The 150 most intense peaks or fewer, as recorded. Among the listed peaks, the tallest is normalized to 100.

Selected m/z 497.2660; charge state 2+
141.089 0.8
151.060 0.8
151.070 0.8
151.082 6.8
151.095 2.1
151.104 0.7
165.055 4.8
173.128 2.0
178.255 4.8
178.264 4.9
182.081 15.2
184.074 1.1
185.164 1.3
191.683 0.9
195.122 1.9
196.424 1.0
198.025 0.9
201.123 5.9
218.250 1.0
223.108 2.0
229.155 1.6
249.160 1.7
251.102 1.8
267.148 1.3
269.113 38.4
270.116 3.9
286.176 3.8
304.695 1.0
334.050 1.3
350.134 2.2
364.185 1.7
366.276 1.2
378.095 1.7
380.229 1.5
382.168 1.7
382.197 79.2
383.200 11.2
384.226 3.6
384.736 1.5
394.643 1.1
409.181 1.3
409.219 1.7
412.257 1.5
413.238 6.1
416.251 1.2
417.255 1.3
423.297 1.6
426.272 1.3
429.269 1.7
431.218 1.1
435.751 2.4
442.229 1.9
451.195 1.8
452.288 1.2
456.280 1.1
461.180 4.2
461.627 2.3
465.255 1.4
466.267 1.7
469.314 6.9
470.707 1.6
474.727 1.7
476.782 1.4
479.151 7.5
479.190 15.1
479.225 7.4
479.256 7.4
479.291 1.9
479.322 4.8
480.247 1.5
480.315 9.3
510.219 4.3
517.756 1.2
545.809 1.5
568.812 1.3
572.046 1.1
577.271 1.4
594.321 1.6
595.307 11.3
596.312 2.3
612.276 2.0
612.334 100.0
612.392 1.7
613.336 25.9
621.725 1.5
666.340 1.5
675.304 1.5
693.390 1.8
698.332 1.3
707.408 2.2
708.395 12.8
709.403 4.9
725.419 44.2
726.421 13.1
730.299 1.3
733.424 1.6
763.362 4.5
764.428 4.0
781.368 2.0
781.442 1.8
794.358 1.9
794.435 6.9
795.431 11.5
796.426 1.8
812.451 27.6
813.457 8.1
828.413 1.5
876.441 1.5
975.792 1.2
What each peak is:
182.081: y1 +Y
269.113: y2 +S
382.197: y3 +L
666.340: y6 +NGI
781.368: y7 +D
442.229: b4
612.334: b6 +GI
725.419: b7 +L
812.451: b8 +S
251.102: y2-H2O
364.185: y3-H2O
763.362: y7-H2O
876.441: y8-H2O
594.321: b6-H2O
595.307: b6-NH3
707.408: b7-H2O
708.395: b7-NH3
794.435: b8-H2O
185.164: a2
173.128: internal LS-CO
201.123: internal LS
270.116: y2 isotope
383.200: y3 isotope
596.312: b6-NH3 isotope
613.336: b6 isotope
709.403: b7-NH3 isotope
726.421: b7 isotope
813.457: b8 isotope
Peptide call: VLDNGILSY
How sure: almost certain
Modified residues: none; Mass error: -0.4 ppm; Intensity explained: 67%; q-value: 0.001; Protein: Pleckstrin homology domain-containing family A member 3 (PLEKHA3, Q9HB20); Protein positions: 21-29; Measured neutral mass: 992.517 Da; Order not fixed by the main ion series: V1-L2, G5-I6

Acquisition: The specimen is from Homo sapiens. Recorded for this sample: material: brain tumor tissue; clinical group: medulloblastoma; extract: HLA class I immunoprecipitation (W6/32). Which protease was used? None; the peptides were measured undigested. Acquisition: CID on Orbitrap Fusion Lumos.